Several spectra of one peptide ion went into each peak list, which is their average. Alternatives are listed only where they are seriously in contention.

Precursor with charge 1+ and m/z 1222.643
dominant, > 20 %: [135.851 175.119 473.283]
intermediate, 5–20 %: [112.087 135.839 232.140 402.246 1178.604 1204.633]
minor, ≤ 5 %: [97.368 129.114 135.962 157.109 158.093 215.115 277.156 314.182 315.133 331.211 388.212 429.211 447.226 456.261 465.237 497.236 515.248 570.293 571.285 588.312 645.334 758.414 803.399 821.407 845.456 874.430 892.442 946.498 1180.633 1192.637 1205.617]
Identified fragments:
| m/z | ion |
|---|---|
| 112.09 | Imm-R-NH3 |
| 129.11 | Imm-R |
| 157.11 | y1-H2O+ |
| 175.12 | y1+ |
| 232.14 | y2+ |
| 277.16 | b2+ |
| 315.13 | int GDAA |
| 331.21 | y3+ |
| 402.25 | y4+ |
| 465.24 | b4+ |
| 473.28 | y5+ |
| 570.29 | y6-H2O+ |
| 571.29 | y6-NH3+ |
| 588.31 | y6+ |
| 645.33 | y7+ |
| 758.41 | y8+ |
| 803.40 | b8-H2O+ |
| 821.41 | b8+ |
| 845.46 | y9+ |
| 874.43 | b9-H2O+ |
| 892.44 | b9+ |
| 946.50 | y10+ |
| 1204.63 | precursor-H2O+ |
| 1205.62 | precursor-NH3+ |
Possible sequences:
- LYTSLGDAAVGR - 0.99
Modifications: none | Explained intensity: 75% | Bonds covered: 10 of 11 | Source protein: Ribose-phosphate pyrophosphokinase (prs, P0A717) | Protein positions: 23-34 | Species: Escherichia coli | Order not shown by the fragments: L1-Y2

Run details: The sample was obtained from Escherichia coli. Which fragmentation method? HCD.